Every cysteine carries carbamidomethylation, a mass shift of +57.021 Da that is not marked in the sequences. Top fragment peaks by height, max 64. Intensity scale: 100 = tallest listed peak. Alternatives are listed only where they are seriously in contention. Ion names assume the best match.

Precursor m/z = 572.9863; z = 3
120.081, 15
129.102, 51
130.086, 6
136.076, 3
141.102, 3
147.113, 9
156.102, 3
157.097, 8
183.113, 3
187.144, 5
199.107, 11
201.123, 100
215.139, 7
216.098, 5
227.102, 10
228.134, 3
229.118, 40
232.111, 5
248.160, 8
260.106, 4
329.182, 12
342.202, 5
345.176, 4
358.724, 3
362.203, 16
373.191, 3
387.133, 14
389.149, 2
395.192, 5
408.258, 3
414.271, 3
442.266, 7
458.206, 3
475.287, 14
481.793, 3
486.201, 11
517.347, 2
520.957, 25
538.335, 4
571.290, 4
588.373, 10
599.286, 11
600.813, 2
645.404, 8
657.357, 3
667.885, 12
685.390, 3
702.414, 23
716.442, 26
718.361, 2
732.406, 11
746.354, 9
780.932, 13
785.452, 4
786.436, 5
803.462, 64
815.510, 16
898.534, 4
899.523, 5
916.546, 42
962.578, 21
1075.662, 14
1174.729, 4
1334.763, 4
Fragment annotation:
y1	147.113
y2	248.160
y4	517.347
y5	645.404
y6	716.442
y6^2	358.724
y7	815.510
y7^2	408.258
y8	962.578
y8^2	481.793
y9	1075.662
y9^2	538.335
y10	1174.729
y11	1334.763
y11^2	667.885
y12^2	732.406
y13^2	780.932
y13^3	520.957
b2	157.097
y1-NH3	130.086
a2	129.102
int. CVL	373.191
int. PEC	387.133
int. ECV	389.149
int. VPEC	486.201
int. PECVL	599.286
int. PECVLF	746.354
imm F	120.081
Peptide call: GVPECVLFVAQRLTK, probability 99%
Calculated monoisotopic mass: 1715.9393 Da | Share of listed intensity explained: 42% | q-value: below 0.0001 | Species: Trichoplusia ni | Neutral mass: 1715.937 Da | Residues the ladder does not order: G1-V2, R12-L13

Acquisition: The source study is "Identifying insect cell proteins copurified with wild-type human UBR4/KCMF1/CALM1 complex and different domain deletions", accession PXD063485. Sample from Trichoplusia ni. The sample: strain: High Five cells; material: purified recombinant human UBR4/KCMF1/CALM1 complex with copurified insect proteins; extract: HisTrap affinity and size-exclusion purification. Protease used: trypsin. The instrument in this experiment was Orbitrap Exploris 480; ions were fragmented by HCD.